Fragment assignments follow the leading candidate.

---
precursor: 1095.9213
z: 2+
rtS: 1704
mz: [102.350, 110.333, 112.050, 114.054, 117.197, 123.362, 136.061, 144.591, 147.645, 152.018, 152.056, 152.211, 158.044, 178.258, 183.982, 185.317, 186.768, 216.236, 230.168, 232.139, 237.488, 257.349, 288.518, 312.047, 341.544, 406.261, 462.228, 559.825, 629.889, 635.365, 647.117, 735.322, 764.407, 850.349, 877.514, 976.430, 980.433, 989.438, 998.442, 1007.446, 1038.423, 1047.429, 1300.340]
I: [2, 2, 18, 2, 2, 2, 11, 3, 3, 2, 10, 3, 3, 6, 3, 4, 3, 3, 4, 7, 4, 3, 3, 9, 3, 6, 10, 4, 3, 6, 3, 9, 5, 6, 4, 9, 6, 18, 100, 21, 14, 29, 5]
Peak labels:
y2 +GR: 232.139
y4 +TE: 462.228
y7 +TGD: 735.322
y8 +D: 850.349
b1 +[TMTpro]-T: 406.261
b3 +TQ: 635.365
b4 +E: 764.407
Best candidate: [TMTpro]-TTQEGS[Phospho]S[Phospho]ADDTGDTEGR [strong]
Mods: a TMTpro tag on the N-terminus, phosphorylation on S6 and phosphorylation on S7
Theoretical neutral mass: 2189.8324 Da
Mass error: -2.0 ppm
Explained intensity: 13%
Bonds covered: 7 of 16
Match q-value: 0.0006

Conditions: The sample: fraction: 1. Protease used: trypsin. The data were collected using HCD fragmentation.